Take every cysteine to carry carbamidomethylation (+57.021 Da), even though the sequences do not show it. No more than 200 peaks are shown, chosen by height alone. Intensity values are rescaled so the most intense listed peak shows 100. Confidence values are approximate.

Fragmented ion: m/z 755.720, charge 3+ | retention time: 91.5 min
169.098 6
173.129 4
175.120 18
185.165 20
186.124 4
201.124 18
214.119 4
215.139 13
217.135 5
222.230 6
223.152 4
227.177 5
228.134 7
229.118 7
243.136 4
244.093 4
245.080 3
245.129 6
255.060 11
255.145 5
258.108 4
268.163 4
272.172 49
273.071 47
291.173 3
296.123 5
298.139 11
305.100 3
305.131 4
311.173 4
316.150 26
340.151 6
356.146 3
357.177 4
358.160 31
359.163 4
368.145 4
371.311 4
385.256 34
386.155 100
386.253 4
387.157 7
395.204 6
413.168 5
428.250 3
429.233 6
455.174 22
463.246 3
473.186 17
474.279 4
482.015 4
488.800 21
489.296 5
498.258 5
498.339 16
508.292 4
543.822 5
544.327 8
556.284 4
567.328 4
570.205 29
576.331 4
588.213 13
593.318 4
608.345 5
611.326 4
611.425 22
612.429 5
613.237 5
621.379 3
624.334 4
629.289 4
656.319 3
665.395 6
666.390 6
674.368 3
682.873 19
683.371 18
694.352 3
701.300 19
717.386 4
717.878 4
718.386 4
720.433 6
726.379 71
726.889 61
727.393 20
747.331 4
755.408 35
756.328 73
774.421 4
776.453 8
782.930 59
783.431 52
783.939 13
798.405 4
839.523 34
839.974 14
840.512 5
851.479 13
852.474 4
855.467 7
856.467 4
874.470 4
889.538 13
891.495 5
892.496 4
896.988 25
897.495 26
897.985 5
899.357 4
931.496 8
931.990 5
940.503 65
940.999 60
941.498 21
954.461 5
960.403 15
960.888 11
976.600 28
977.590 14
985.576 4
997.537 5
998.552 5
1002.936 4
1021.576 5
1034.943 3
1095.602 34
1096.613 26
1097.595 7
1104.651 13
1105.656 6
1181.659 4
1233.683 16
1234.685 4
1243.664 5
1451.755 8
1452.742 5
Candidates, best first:
* [Formyl]-DEISDLLSMEQHIDLIIPR (prob. 0.90)
Molecular formula: C98H161N25O34S; Calculated monoisotopic mass: 2264.1358 Da; Intensity explained: 64%; Backbone bonds with an ion: 16 of 18; Protein match: Uncharacterized protein (PSYICH_LOCUS665, A0A9P0CKB1); Residues: 533-551; Measured neutral mass: 2264.138 Da; Stretches of unproven order: D1-E2, I13-D14
Fragment ions: 175.120 is y1 +R, 272.172 is y2 +P, 385.256 is y3 +I, 498.339 is y4 +I, 611.425 is y5 +L, 839.523 is y7 +ID, 976.600 is y8 +H, 488.800 is y8^2, 1104.651 is y9 +Q, 1233.683 is y10 +E, 682.873 is y11^2 +M, 1451.755 is y12 +S, 726.379 is y12^2, 782.930 is y13^2 +L, 896.988 is y15^2 +DL, 940.503 is y16^2 +S, 273.071 is b2 +[Formyl]-DE, 386.155 is b3 +I, 473.186 is b4 +S, 588.213 is b5 +D, 701.300 is b6 +L, 255.145 is y2-17, 543.822 is y9-18^2, 608.345 is y10-18^2, 674.368 is y11-17^2, 717.386 is y12-18^2, 717.878 is y12-17^2, 774.421 is y13-17^2, 931.496 is y16-18^2, 255.060 is b2-18, 368.145 is b3-18, 455.174 is b4-18, 570.205 is b5-18, 245.080 is a2, 358.160 is a3, 173.129 is internal-IS-28, 201.124 is internal-IS, 215.139 is internal-EI-28, 227.177 is internal-LL, 229.118 is internal-DL, 243.136 is internal-EI, 258.108 is internal-EQ, 298.139 is internal-ISD-18, 316.150 is internal-ISD, 429.233 is internal-ISDL, 359.163 is a3 isotope, 387.157 is b3 isotope, 612.429 is y5 isotope, 683.371 is y11^2 isotope, 718.386 is y12-17^2 isotope, 783.431 is y13^2 isotope, 783.939 is y13^2 2nd isotope, 897.495 is y15^2 isotope, 931.990 is y16-18^2 isotope, 940.999 is y16^2 isotope, 941.498 is y16^2 2nd isotope, 1105.656 is y9 isotope, 1234.685 is y10 isotope

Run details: Organism of origin: Psylliodes chrysocephalus. Recorded for this sample: material: whole body, adult females (pool of 4). Protein digestion was performed with trypsin. The spectra come from Q Exactive, and fragmentation was by HCD.